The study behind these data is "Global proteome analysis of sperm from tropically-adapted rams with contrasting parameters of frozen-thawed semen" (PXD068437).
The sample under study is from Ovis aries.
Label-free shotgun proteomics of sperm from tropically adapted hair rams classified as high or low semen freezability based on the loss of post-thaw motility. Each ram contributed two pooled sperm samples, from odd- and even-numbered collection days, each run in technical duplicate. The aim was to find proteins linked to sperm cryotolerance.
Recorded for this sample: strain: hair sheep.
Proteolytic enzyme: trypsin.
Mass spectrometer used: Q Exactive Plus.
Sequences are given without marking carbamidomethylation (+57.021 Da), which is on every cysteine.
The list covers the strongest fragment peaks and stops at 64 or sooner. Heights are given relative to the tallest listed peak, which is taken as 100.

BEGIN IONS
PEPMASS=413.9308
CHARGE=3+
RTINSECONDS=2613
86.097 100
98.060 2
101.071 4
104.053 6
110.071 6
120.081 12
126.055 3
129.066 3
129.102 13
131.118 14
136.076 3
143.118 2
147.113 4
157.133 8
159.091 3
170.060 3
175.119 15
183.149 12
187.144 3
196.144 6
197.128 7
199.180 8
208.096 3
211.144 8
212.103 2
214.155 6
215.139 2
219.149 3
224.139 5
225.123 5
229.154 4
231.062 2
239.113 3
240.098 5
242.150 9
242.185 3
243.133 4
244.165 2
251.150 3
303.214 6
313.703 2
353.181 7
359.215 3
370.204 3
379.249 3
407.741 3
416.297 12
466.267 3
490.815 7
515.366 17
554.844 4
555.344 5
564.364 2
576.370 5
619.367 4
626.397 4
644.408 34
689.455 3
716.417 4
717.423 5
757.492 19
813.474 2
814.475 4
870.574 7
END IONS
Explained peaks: y1 +K (147.113), y3^2 +IL (187.144), y5 +RD (644.408), y6 +L (757.492), y6^2 (379.249), b2 +QL (242.150), y1-H2O (129.102), y2-H2O (242.185), y5-H2O (626.397), y5-H2O^2 (313.703), y8-H2O^2 (490.815), b2-H2O (224.139), b2-NH3 (225.123), b4-NH3 (466.267), a1 (101.071), a2 (214.155), Imm-L/I (86.097)
Potential peptides:
#1 QLIQLRDILK: likely, 75%
#2 QLQILRDILK: unlikely, 20%
Precursor neutral mass: 1238.771 Da